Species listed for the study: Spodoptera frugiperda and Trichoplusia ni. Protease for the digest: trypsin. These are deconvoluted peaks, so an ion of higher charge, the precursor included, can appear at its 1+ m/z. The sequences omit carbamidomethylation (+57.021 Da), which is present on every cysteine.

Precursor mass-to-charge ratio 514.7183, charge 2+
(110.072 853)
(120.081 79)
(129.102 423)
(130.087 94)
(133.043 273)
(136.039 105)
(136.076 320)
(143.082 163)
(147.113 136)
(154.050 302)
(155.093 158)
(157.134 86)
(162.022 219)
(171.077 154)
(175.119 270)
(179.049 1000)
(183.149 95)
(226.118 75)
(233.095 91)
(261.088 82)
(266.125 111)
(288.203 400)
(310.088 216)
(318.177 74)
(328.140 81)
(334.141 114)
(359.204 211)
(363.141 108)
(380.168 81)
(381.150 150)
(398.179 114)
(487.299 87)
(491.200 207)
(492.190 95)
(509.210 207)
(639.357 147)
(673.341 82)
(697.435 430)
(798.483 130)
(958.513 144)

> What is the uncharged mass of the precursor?
Taking the proton mass 1.00728 off the m/z and then multiplying by 2 gives 1027.422 Da.

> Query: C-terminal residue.
It is cysteine (C).

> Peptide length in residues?
8 residues long.

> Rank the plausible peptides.
ENHQPIMC, 0.98

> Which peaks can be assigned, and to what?
* 110.072 = imm(H)
* 133.043 = imm(C(cam))
* 179.049 = y1
* 310.088 = y2
* 363.141 = b3-H2O
* 380.168 = internal NHQ
* 381.150 = b3
* 491.200 = b4-H2O
* 492.190 = b4-NH3
* 509.210 = b4

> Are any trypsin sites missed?
Zero.

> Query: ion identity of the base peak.
The ion y1 gives the peak at m/z 179.049; it corresponds to the last residue (C), charge 1+.

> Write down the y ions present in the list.
y1 and y2.